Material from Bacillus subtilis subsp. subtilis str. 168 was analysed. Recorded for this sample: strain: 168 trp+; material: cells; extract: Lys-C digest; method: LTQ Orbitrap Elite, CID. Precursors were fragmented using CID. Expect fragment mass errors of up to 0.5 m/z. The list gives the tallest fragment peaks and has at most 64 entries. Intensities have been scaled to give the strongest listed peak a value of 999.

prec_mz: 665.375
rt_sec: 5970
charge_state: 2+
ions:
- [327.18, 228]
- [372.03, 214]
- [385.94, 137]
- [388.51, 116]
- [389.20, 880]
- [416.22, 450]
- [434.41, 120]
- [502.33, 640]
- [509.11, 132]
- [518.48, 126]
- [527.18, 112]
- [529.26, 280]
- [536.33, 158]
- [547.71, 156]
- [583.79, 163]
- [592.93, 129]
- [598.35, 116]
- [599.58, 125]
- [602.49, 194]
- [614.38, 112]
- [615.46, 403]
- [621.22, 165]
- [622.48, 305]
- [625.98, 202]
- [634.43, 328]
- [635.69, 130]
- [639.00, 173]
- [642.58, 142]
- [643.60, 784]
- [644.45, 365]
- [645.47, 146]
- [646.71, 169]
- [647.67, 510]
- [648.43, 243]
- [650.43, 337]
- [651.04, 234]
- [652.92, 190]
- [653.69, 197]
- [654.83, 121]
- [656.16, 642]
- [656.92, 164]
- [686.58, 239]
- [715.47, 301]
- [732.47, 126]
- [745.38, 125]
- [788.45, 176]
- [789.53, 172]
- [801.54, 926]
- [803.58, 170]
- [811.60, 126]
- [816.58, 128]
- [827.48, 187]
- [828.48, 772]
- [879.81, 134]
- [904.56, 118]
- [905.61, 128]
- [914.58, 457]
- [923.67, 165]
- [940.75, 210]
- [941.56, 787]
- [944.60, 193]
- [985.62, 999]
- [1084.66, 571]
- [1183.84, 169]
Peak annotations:
y3 +NQK: 389.20
y4 +L: 502.33
y5 +I: 615.46
y6 +A: 686.58
y7 +D: 801.54
y8 +I: 914.58
y9 +A: 985.62
y10 +V: 1084.66
b4: 416.22
b5 +I: 529.26
b7 +DA: 715.47
b8 +I: 828.48
b9 +L: 941.56
y5-NH3: 598.35
b3-H2O: 327.18
precursor-H2O++: 656.16
Suggested sequence: (cam)-TSVAIDAILNQK
P(correct): 70%
Alternatives: none
Measured neutral mass: 1328.735 Da